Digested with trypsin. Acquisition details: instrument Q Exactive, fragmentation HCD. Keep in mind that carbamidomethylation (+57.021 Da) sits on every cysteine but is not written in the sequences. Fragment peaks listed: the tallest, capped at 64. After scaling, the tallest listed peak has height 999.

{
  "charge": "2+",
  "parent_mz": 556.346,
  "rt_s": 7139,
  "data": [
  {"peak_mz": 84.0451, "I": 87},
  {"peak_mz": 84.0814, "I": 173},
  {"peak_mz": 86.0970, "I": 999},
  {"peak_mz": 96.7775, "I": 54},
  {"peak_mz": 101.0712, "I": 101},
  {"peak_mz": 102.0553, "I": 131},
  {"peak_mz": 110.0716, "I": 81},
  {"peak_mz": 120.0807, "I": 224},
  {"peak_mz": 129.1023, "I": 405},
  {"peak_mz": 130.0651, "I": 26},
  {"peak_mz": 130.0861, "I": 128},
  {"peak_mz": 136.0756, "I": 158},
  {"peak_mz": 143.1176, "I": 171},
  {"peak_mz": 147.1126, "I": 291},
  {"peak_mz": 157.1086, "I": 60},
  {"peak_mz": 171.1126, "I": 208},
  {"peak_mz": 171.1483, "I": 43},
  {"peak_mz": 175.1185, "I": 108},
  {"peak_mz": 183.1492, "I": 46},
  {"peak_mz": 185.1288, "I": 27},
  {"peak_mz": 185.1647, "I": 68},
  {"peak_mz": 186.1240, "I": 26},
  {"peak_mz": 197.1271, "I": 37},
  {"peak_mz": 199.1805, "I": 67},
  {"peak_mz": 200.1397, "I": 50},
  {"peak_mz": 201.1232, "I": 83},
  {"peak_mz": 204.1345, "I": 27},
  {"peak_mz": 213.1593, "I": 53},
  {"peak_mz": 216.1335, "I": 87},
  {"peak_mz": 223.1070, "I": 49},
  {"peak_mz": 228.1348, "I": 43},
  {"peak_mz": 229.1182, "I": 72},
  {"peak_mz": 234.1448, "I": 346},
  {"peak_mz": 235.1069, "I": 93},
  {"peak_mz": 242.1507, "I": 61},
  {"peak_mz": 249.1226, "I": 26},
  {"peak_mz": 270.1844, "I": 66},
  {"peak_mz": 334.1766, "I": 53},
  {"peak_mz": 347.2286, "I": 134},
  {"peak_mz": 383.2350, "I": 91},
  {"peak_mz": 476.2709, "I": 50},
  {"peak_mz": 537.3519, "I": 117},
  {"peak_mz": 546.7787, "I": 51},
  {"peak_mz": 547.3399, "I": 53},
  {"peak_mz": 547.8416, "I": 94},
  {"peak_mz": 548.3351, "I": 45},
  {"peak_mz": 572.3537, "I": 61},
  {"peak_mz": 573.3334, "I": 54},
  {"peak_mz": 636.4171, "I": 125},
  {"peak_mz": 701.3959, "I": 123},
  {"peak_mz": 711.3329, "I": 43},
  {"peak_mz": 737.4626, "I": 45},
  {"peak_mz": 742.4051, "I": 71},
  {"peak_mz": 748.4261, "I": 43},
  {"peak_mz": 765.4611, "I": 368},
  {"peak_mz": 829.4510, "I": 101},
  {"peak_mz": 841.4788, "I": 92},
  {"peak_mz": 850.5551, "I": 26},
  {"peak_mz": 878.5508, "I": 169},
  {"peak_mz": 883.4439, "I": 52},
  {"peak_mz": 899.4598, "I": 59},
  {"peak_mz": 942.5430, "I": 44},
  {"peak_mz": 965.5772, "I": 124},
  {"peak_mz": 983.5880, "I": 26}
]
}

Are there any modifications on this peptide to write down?
No.

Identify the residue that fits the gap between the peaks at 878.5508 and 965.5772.
Observed 87.0264, residue mass 87.0320, matched to serine (S).

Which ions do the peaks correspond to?
147.1126 y1 +K, 234.1448 y2 +S, 347.2286 y3 +L, 476.2709 y4 +E, 537.3519 b5, 636.4171 b6 +V, 765.4611 b7 +E, 383.2350 b7++, 878.5508 b8 +L, 965.5772 b9 +S, 129.1023 y1-H2O, 130.0861 y1-NH3, 216.1335 y2-H2O, 737.4626 a7, 850.5551 a8, 547.3399 prec-H2O++, 143.1176 int GI-CO, 171.1126 int GI, 185.1647 int IV-CO, 201.1232 int LS, 213.1593 int IV, 229.1182 int VE, 84.0451 imm. E-H2O, 84.0814 imm. K-NH3, 86.0970 imm. L/I, 102.0553 imm. E

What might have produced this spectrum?
RLPGIVELSK, 99%

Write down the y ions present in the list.
y1, y2, y3 and y4.

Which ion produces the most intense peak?
Peak at m/z 86.0970, assigned imm. L/I: the immonium ion of leucine or isoleucine.

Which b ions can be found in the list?
b5, b6, b7, b8 and b9.

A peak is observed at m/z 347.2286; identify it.
The annotation at m/z 347.2286 is y3, which stands for the last 3 residues (LSK), charge 1+.